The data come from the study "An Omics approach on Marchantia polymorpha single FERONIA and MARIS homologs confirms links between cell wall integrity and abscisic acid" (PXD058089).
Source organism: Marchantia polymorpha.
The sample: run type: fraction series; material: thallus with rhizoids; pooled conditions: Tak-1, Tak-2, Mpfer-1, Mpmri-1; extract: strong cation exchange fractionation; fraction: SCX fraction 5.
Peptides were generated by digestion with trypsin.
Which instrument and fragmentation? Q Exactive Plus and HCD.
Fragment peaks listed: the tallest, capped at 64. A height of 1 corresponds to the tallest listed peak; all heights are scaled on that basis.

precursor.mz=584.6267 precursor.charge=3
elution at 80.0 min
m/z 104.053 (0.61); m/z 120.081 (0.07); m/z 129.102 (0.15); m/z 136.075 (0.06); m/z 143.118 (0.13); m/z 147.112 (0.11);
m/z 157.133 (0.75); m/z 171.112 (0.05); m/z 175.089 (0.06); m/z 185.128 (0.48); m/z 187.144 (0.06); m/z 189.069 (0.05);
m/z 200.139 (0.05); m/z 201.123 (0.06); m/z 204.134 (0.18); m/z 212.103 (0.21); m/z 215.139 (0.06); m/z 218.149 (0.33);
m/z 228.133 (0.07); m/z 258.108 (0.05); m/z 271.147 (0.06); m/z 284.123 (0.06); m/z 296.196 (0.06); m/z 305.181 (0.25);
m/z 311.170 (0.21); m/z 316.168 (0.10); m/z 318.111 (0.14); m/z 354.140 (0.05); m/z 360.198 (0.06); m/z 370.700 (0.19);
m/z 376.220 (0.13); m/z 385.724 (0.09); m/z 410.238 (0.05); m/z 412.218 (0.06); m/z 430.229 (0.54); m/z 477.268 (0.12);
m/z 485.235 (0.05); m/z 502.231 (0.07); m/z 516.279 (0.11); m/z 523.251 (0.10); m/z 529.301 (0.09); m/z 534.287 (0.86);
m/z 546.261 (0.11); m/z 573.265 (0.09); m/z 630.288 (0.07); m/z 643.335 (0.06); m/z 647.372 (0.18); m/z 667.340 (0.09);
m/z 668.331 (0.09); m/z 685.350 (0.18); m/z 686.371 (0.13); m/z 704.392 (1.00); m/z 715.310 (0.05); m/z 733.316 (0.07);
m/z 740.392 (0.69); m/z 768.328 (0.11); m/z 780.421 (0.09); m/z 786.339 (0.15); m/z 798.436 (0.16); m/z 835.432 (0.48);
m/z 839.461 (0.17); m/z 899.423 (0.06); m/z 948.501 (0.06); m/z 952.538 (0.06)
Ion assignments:
m/z 147.112: y1
m/z 204.134: y2
m/z 305.181: y3
m/z 376.220: y4
m/z 477.268: y5
m/z 534.287: y6
m/z 647.372: y7
m/z 704.392: y8
m/z 835.432: y9
m/z 523.251: y17^3
m/z 185.128: b2
m/z 316.168: b3
m/z 502.231: b5
m/z 573.265: b6
m/z 630.288: b7
m/z 129.102: y1-18
m/z 516.279: y6-18
m/z 786.339: b9-18
m/z 899.423: b10-18
m/z 157.133: a2
m/z 143.118: GI-28 internal
m/z 171.112: GI internal
m/z 189.069: MG internal
m/z 201.123: SL internal
m/z 228.133: GIG internal
m/z 258.108: ADA internal
m/z 318.111: MAD internal
m/z 104.053: Imm-M
Sequence: AIMADAGSSLMGIGTATGK (firm, 99%)
Calculated mass: 1750.8594 Da | Precursor error: -0.6 ppm | Share of listed intensity explained: 59% | Bonds covered: 14 of 18 | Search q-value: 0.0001 | Order not fixed by the main ion series: A1-I2, A4-D5, S8-L10